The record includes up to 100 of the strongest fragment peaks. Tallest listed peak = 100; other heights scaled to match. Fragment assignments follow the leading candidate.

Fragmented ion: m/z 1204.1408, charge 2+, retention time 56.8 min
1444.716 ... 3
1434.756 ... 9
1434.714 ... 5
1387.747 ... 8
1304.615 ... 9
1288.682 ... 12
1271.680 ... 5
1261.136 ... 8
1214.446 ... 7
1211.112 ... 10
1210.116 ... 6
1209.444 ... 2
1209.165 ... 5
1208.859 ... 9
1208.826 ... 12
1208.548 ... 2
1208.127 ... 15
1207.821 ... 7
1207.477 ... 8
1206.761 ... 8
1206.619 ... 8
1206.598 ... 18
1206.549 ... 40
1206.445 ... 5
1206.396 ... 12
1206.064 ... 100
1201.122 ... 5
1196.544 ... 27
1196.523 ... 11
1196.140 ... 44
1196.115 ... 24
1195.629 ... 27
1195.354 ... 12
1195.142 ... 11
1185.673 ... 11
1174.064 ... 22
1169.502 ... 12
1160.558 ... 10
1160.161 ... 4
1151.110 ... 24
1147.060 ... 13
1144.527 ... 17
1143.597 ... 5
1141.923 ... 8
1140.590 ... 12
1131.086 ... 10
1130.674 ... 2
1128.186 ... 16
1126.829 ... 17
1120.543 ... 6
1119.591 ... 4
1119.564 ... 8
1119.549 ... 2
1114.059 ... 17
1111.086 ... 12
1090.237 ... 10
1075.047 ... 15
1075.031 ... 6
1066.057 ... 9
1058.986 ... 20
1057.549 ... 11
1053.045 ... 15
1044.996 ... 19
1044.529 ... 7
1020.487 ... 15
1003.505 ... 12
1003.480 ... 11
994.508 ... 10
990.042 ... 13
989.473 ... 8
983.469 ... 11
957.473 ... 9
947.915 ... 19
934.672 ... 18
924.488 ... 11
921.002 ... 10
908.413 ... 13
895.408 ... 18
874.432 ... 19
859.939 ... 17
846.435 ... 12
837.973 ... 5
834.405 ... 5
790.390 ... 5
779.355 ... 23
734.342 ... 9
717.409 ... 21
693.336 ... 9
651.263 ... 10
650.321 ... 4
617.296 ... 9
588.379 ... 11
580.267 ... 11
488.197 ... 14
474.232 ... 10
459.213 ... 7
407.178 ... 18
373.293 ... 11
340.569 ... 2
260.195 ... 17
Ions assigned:
1196.140 precursor-17(2+) M+1
1195.629 precursor-17(2+)
779.355 b6
717.409 y6
1206.598 b10
260.195 y2
1020.487 b8
1003.480 b8-17
1195.142 precursor-18(2+)
588.379 y5
1131.086 b19(2+)
921.002 y16-18(2+)
1119.564 b9
1271.680 y11-17
650.321 b5
Putative IDs:
1. YKQETEQLVSNLKEENTLLK: 90%
Elemental formula: C105H175N27O37
Matched intensity: 19%

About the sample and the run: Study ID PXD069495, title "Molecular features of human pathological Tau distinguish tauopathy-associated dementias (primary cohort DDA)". This one is from Homo sapiens. Conditions of this sample: material: cerebral cortex; clinical group: chronic traumatic encephalopathy; extract: sarkosyl-insoluble fraction. The protein sample was treated with trypsin for digestion. Instrument: timsTOF Pro.